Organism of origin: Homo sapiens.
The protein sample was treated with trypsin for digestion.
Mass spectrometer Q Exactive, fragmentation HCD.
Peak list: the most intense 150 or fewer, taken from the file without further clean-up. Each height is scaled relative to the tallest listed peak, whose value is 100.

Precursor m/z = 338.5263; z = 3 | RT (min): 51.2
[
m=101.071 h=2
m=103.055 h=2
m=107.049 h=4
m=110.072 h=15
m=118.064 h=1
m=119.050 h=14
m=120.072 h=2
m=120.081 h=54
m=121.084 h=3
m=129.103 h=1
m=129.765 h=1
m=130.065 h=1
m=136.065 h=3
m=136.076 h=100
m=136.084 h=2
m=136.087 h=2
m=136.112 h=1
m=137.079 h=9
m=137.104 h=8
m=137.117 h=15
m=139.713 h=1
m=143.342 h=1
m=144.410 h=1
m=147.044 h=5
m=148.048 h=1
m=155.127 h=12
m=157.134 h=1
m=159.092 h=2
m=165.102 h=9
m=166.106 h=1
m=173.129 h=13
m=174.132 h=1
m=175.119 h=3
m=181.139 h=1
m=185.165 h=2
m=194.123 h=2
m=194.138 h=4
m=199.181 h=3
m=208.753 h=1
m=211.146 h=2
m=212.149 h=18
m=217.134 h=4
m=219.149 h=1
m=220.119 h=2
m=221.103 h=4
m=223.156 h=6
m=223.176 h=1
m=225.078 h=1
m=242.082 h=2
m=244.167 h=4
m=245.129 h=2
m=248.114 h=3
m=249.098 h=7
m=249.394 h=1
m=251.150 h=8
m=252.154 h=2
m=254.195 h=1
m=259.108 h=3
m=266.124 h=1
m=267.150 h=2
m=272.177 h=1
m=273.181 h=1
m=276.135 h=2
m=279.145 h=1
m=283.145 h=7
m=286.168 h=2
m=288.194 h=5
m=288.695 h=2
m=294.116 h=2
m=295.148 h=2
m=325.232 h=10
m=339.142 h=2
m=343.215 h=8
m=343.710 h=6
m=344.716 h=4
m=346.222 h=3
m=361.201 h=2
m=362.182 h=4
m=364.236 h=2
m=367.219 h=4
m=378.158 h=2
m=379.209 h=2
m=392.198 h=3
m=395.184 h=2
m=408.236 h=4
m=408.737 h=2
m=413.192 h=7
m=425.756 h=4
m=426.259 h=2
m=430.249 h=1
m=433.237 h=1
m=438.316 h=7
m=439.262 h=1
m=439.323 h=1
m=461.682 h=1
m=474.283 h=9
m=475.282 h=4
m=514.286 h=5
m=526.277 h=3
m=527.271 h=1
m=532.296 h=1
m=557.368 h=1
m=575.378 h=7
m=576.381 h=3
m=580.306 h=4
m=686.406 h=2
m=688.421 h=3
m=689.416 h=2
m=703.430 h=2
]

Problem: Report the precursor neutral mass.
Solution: The calculation (m/z − 1.00728) × 3 returns 1012.557 Da.

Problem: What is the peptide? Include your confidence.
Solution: YFQHLLGK(+8) [99%]

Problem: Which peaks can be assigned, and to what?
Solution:
* 155.127 = y1
* 212.149 = y2
* 325.232 = y3
* 438.316 = y4
* 575.378 = y5
* 288.194 = y5^2
* 703.430 = y6
* 425.756 = y7^2
* 137.117 = y1-H2O
* 194.138 = y2-H2O
* 211.146 = y4-NH3^2
* 686.406 = y6-NH3
* 343.710 = y6-NH3^2
* 283.145 = a2
* 223.156 = int. HL-CO
* 251.150 = int. HL
* 266.124 = int. QH
* 276.135 = int. FQ
* 364.236 = int. HLL
* 379.209 = int. QHL
* 413.192 = int. FQH
* 526.277 = int. FQHL
* 101.071 = immonium Q
* 110.072 = immonium H
* 120.081 = immonium F
* 136.076 = immonium Y
* 121.084 = immonium F isotope
* 252.154 = int. HL isotope
* 288.695 = y5^2 isotope
* 426.259 = y7^2 isotope
* 439.323 = y4 isotope
* 576.381 = y5 isotope